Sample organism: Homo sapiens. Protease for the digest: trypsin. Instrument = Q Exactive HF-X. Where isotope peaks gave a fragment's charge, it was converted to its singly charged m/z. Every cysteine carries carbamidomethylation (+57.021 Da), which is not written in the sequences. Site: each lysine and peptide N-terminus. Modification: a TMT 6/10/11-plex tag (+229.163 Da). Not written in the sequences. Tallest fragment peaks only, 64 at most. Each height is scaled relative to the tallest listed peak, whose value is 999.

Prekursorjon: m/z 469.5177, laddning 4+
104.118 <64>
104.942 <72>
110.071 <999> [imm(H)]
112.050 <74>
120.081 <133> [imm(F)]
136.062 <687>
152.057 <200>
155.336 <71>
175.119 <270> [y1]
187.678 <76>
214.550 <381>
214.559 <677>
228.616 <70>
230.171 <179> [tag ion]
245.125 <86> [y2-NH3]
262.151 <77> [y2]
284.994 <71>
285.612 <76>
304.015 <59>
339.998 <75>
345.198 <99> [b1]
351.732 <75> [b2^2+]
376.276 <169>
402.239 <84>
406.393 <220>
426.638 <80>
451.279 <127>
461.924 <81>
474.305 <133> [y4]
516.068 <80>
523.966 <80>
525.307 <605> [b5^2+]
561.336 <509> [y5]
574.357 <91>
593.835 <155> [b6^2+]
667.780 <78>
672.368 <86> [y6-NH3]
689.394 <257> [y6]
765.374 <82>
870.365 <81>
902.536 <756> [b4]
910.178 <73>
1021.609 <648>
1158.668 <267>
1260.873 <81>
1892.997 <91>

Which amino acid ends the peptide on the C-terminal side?
That is arginine (R).

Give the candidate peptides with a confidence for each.
N[Deamidated]KAEFHQSVISR
Probability: 0.99
Lower-ranked matches: n/a

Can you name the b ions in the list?
b1, b2, b4, b5 and b6.

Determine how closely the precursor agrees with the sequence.
Expected m/z 469.5177; deviation +0.1 ppm.